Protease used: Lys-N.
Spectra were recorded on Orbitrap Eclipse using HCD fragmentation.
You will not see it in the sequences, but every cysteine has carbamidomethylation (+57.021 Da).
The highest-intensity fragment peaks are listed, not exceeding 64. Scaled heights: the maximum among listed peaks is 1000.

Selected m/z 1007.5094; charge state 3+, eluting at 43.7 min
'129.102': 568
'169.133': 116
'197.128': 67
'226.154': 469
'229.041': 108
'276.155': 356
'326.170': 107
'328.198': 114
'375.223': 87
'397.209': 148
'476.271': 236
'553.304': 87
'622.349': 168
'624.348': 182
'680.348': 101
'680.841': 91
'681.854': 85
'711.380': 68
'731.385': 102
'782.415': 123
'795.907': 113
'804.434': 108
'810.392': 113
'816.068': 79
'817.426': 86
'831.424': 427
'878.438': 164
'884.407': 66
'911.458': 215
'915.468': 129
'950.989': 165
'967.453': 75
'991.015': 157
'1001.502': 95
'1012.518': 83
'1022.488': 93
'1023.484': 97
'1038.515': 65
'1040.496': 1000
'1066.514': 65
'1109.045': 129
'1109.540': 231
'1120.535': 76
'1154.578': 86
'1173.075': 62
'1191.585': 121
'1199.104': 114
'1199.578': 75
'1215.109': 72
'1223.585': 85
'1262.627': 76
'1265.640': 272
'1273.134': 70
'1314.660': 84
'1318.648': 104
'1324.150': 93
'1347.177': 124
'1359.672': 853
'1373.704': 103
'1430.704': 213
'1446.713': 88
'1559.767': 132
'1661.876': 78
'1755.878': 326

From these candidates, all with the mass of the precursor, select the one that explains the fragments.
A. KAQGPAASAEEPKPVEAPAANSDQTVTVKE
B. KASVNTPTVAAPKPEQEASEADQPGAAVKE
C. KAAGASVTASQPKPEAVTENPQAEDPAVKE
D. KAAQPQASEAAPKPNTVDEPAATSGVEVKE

KAQGPAASAEEPKPVEAPAANSDQTVTVKE, choice A. Compare the matched b and y ions: 37 for A, 3 for B, 5 for C and 9 for D.

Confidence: 99%
Assignments:
y2	276.155
y3	375.223
y4	476.271
y7	804.434
y10	1120.535
y11	1191.585
y12	1262.627
y13	1359.672
y13^2+	680.348
y14	1430.704
y15	1559.767
y17	1755.878
y17^2+	878.438
y19^2+	991.015
y23^2+	1199.104
y26^2+	1318.648
y27^2+	1347.177
y29^2+	1446.713
b3	328.198
b6	553.304
b7	624.348
b8	711.380
b9	782.415
b10	911.458
b11	1040.496
b13	1265.640
b14^2+	681.854
b15^2+	731.385
b16^2+	795.907
b17	1661.876
b17^2+	831.424
b19^2+	915.468
b20^2+	950.989
b23^2+	1109.045
b24^2+	1173.075
b25^2+	1223.585
b26^2+	1273.134
b11-H2O	1022.488
b11-NH3	1023.484
b27-H2O^2+	1314.660
parent-H2O^3+	1001.502
int(PV-CO)	169.133
int(PV)	197.128
int(PK)	226.154
int(PVE)	326.170
int(PVEA)	397.209
b23^2+ isotope	1109.540